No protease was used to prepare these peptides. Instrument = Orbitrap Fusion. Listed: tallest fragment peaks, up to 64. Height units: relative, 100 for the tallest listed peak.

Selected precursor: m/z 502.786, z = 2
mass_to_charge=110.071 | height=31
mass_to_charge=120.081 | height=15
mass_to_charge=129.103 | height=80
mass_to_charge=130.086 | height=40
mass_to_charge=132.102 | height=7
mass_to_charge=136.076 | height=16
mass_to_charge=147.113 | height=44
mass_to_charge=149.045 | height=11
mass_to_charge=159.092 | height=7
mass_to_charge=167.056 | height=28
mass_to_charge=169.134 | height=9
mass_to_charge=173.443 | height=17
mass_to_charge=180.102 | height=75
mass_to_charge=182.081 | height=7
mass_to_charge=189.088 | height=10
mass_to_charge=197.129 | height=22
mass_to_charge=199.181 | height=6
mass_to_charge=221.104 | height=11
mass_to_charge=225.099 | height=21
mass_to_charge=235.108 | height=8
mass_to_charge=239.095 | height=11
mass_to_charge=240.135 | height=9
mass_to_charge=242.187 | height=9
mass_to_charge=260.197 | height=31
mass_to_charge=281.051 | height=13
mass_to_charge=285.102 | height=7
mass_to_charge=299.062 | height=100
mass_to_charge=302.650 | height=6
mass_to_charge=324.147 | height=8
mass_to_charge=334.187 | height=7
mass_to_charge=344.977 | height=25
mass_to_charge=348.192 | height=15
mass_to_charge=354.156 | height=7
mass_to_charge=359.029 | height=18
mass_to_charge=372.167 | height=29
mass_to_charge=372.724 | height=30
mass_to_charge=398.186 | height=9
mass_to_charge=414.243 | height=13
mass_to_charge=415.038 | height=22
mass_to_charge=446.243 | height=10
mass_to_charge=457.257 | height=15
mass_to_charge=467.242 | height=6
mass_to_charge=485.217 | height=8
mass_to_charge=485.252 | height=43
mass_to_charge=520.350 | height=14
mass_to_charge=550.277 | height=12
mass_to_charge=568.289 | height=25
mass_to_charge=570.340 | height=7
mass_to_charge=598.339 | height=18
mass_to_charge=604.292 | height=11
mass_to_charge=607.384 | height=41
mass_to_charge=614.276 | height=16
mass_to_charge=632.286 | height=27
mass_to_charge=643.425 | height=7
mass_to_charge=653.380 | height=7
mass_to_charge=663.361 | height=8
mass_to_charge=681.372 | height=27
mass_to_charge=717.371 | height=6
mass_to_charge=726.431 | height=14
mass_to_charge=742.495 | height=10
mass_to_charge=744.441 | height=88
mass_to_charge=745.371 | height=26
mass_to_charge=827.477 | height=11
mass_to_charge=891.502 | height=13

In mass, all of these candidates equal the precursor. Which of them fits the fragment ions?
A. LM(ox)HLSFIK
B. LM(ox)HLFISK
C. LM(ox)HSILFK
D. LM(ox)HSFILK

Select D (LM(ox)HSFILK). Compare the matched b and y ions: 8 for A, 6 for B, 8 for C and 11 for D.

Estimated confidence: near certain, 99%
What each peak is:
110.071,imm H
120.081,imm F
129.103,y1-H2O
130.086,y1-NH3
147.113,y1
197.129,b2-CH4SO
242.187,y2-H2O
260.197,y2
334.187,b3-CH4SO
348.192,internal SFI
354.156,internal HSF-H2O
372.167,internal HSF
372.724,y6²⁺
398.186,b3
414.243,y7-CH4SO²⁺
446.243,y7²⁺
485.217,b4
485.252,internal HSFI
520.350,y4
568.289,b5-CH4SO
604.292,a5
607.384,y5
614.276,b5-H2O
632.286,b5
681.372,b6-CH4SO
726.431,y6-H2O
744.441,y6
745.371,b6
827.477,y7-CH4SO